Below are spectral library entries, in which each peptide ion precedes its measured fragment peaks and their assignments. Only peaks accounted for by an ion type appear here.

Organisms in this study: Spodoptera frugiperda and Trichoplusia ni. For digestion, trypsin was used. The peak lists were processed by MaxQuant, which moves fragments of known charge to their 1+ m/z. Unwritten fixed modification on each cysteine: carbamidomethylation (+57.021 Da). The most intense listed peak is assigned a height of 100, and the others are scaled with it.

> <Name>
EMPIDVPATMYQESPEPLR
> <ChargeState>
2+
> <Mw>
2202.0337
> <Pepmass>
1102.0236
peak_mz	Height	annotation
136.076	3	immonium Y
141.102	1	internal-PA-CO
167.081	2	internal-SP-H2O
169.097	2	internal-PA
175.119	4	y1
183.149	18	internal-PI-CO
185.092	3	internal-SP
187.108	2	internal-DV-CO
211.144	9	internal-PI
215.102	1	internal-DV
229.118	1	internal-ID
233.095	4	a2
252.134	1	internal-PAT-H2O
261.090	6	b2
270.145	2	internal-PAT
326.171	73	internal-PID
340.130	2	b3-H2O
342.183	1	internal-MPI
358.142	2	b3
368.227	2	y3-NH3
385.255	8	y3
425.239	11	internal-PIDV
457.213	2	internal-MPID
568.243	3	b5-H2O
611.350	5	y5
685.320	2	b6
698.383	9	y6
827.423	2	y7
955.487	4	y8
1118.547	6	y9
1249.587	6	y10
1350.646	3	y11
1421.675	5	y12
1500.714	1	y13-H2O
1501.704	3	y13-NH3
1518.724	100	y13
1617.795	6	y14
1732.833	4	y15
1733.823	5	y15 iso1
//
P(correct): 0.99

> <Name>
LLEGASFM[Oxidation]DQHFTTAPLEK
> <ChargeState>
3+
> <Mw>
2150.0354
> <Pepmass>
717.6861
peak_mz	Height	annotation
110.072	4	immonium H
120.081	9	immonium F
129.102	13	y1-H2O
130.086	10	y1-NH3
147.113	16	y1
169.061	3	internal-EG-H2O
183.149	8	internal-PL-CO
187.071	5	internal-EG
199.181	100	a2
211.144	9	internal-PL
215.139	9	internal-LE-CO
216.098	3	internal-GAS
227.175	33	b2
240.098	2	internal-EGA-H2O
243.134	7	internal-LE
258.109	4	internal-EGA
258.145	19	y2-H2O
276.155	19	y2
300.157	4	internal-LEG
340.187	13	internal-PLE
356.217	2	b3
371.192	2	internal-LEGA
389.239	5	y3
468.283	4	y4-H2O
486.292	50	y4
557.330	9	y5
658.377	6	y6
759.426	12	y7
906.493	12	y8
1043.552	11	y9
1153.593	5	y10-H2O
1154.581	3	y10-NH3
1171.617	3	y10
1286.633	7	y11
1369.681	6	y12-CH4SO
1375.587	2	b12-NH3
1580.740	6	y13
1603.773	7	y14-CH4SO
1667.772	8	y14
1731.828	8	y16-CH4SO
1795.832	8	y16
1860.873	5	y17-CH4SO
1906.864	4	y17-H2O
1924.876	4	y17
//
P(correct): 0.99

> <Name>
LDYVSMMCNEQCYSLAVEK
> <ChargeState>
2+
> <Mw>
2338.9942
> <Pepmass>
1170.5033
peak_mz	Height	annotation
129.102	9	y1-H2O
130.086	6	y1-NH3
133.043	4	immonium C(cam)
136.076	100	immonium Y
147.113	14	y1
171.113	4	internal-AV
187.107	5	internal-VS
191.085	3	internal-SM-CO
201.123	7	a2
219.080	7	internal-SM
229.118	23	b2
235.144	15	internal-YV-CO
251.102	6	internal-YS
258.145	21	y2-H2O
263.139	6	internal-YV
272.160	3	internal-SLA
275.081	3	internal-CN
276.155	21	y2
279.097	9	internal-DY
292.077	3	internal-MC
332.162	6	internal-YVS-H2O
350.122	3	internal-SMM
350.172	6	internal-YVS
375.224	18	y3
378.165	4	internal-DYV
392.182	38	b3
404.122	4	internal-CNE
446.262	27	y4
463.257	5	a4
491.252	4	b4
559.345	9	y5
560.273	3	b5-H2O
646.378	18	y6
691.313	4	b6-H2O
809.443	9	y7
969.471	12	y8
1080.507	5	y9-NH3
1097.535	7	y9
1226.578	7	y10
1340.616	9	y11
1500.644	12	y12
1631.687	9	y13
1849.758	8	y15
//
P(correct): 0.99

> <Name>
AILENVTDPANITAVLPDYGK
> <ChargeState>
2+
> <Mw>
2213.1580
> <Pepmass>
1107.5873
peak_mz	Height	annotation
129.102	12	y1-H2O
136.076	20	immonium Y
147.113	10	y1
157.134	17	a2
185.129	27	b2
186.123	11	y2-H2O
201.124	7	internal-VT
204.135	11	y2
213.087	12	internal-DP
214.118	8	internal-NV
215.139	7	internal-IT
243.135	16	internal-LE
244.093	8	internal-EN
283.141	12	internal-PAN
298.212	17	b3
343.162	6	internal-ENV
357.177	21	internal-LEN
367.198	33	y3
376.149	8	internal-PDY
396.226	14	internal-PANI
427.257	10	b4
456.243	7	internal-LENV
524.270	8	b5-NH3
561.266	9	y5-H2O
568.312	12	internal-PANITA
579.277	100	y5
623.342	8	b6-NH3
640.369	13	b6
692.362	47	y6
791.427	16	y7
862.466	9	y8
963.517	15	y9
1190.636	5	y11
1358.734	30	y13
1574.804	10	y15
//
P(correct): 0.99

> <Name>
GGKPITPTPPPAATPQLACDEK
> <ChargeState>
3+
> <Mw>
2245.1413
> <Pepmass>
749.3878
peak_mz	Height	annotation
129.102	59	y1-H2O
130.086	9	y1-NH3
147.113	18	y1
167.118	7	internal-PP-CO
169.097	8	internal-PA
171.113	9	internal-TP-CO
181.097	8	internal-TP-H2O
183.149	14	internal-PI-CO
195.113	11	internal-PP
199.108	18	internal-TP
211.144	10	internal-PI
226.118	19	b3-NH3
240.134	10	internal-PAA
243.146	7	b3
258.145	18	y2-H2O
266.150	6	internal-PPA
276.065	8	internal-CD
276.155	22	y2
312.191	19	internal-PIT
339.200	13	internal-PQL
363.204	15	internal-PPPA
410.242	8	internal-PQLA
434.240	9	internal-PPPAA
453.283	9	b5
510.294	8	internal-PITPT
536.320	9	b6-H2O
551.213	16	y4
554.330	23	b6
622.249	15	y5
734.419	21	b8-H2O
752.430	33	b8
863.392	7	y7
960.444	100	y8
1061.491	18	y9
1132.532	11	y10
1203.562	11	y11
1282.612	11	y12-H2O
1300.621	34	y12
1397.672	76	y13
1476.716	10	y14-H2O
1494.717	35	y14
//
P(correct): 0.99

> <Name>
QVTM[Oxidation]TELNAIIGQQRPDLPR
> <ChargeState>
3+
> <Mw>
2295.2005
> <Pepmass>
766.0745
peak_mz	Height	annotation
175.119	27	y1
183.113	38	internal-VT-H2O
200.139	58	a2
201.123	9	internal-VT
210.124	19	b2-H2O
211.108	7	b2-NH3
228.134	20	b2
249.090	13	internal-TM[Oxidation]
255.145	7	y2-NH3
272.171	18	y2
311.171	8	b3-H2O
312.154	14	b3-NH3
385.255	100	y3
597.336	13	y5
864.467	6	y7-NH3
1049.551	15	y9-NH3
1066.574	16	y9
1162.636	11	y10-NH3
1179.659	20	y10
1292.740	18	y11
1477.819	54	y13
1590.904	67	y14
1701.928	12	y15-H2O
1719.948	51	y15
1802.979	18	y16-H2O
1820.994	85	y16
1893.951	6	b17-H2O
1904.033	30	y17-CH4SO
1961.054	10	b18-CH4SO
1968.033	8	y17
2005.078	99	y18-CH4SO
2069.080	23	y18
//
P(correct): 0.99